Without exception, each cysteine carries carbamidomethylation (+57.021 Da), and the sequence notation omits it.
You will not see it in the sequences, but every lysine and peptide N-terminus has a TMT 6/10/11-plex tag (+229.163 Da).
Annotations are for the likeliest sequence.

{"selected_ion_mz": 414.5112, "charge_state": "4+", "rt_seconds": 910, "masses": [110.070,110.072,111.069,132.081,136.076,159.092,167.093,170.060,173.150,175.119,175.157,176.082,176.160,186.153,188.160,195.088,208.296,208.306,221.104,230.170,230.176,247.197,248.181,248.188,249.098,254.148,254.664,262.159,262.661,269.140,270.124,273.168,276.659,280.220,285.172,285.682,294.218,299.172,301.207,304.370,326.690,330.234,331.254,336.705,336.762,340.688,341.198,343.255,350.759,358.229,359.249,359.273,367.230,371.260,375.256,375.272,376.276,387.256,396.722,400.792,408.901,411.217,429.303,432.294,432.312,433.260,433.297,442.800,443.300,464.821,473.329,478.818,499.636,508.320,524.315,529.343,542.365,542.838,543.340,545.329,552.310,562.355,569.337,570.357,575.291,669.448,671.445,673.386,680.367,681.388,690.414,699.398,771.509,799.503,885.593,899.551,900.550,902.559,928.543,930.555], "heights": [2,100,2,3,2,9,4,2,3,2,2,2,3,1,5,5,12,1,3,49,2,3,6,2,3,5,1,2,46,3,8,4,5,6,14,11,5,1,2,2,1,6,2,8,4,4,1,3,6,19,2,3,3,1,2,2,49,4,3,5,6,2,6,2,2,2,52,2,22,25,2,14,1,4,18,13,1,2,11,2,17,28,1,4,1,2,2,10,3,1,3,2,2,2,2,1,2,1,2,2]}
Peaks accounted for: [(110.072, "immonium H"), (230.170, "intact tag"), (285.682, "y3^2"), (294.218, "b1^2"), (299.172, "internal LQG"), (341.198, "y4-H2O^2"), (350.759, "b2^2"), (359.249, "y1-NH3"), (376.276, "y1"), (433.297, "y2"), (443.300, "b4^2"), (478.818, "b5^2"), (543.340, "b6^2"), (570.357, "y3"), (681.388, "y4-H2O"), (699.398, "y4"), (885.593, "b4")]
Possible peptides:
#1 KLQGAEHGK, 0.99
Chemical formula: C65[13C]12H130N17[15N]3O19; Organism: Homo sapiens; Measured neutral mass: 1654.016 Da; Specificity: one end was not made by the enzyme; Order taken from the database: Q3-G4

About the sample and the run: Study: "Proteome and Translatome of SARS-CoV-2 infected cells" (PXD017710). The sample under study is from Homo sapiens. Conditions of this sample: run type: fraction series; material: cells; fraction: 6. Digestion: trypsin. Instrument used: Q Exactive HF. Fragmentation used: HCD.